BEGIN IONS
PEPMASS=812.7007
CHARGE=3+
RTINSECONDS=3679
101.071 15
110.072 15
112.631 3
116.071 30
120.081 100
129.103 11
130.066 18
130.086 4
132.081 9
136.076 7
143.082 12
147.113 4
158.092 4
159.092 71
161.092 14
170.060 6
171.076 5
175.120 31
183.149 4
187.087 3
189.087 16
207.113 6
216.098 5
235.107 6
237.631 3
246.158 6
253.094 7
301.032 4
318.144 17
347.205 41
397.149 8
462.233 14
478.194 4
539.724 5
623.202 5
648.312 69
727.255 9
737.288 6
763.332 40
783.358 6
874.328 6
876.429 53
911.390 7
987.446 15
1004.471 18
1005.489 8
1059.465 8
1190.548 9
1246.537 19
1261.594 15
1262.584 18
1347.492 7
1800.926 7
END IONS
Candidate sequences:
1. STFSQDSGHDIAWQLDWDTAR (0.99)
Mods: none
Share of listed intensity explained: 75%
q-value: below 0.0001
From protein: Ig-like domain-containing protein (FUT82_04270, A0AAE6IS66)
Observed mass: 2435.080 Da
Order not shown by the fragments: S1-T2, F3-I11
Annotation: Q immonium = 101.071, H immonium = 110.072, F immonium = 120.081, y1-NH3 = 158.092, W immonium = 159.092, a2 = 161.092, b2-H2O = 171.076, y1 = 175.120, b2 = 189.087, FS-CO internal = 207.113, SQ internal = 216.098, FS internal = 235.107, y2 = 246.158, HD internal = 253.094, b3-H2O = 318.144, y3 = 347.205, DSGH internal = 397.149, y4 = 462.233, FSQD internal = 478.194, y5 = 648.312, y6 = 763.332, y7 = 876.429, y8-NH3 = 987.446, y8 = 1004.471, y9 = 1190.548, b12 = 1246.537, y10 = 1261.594

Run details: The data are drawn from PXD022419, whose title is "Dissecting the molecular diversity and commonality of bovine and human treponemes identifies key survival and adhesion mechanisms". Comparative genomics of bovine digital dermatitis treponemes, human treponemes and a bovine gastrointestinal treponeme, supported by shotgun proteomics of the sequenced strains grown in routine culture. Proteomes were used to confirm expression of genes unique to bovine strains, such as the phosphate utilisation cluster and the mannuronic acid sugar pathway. Recorded for this sample: material: cell pellet. The sample was digested using trypsin. Data acquired on Q Exactive.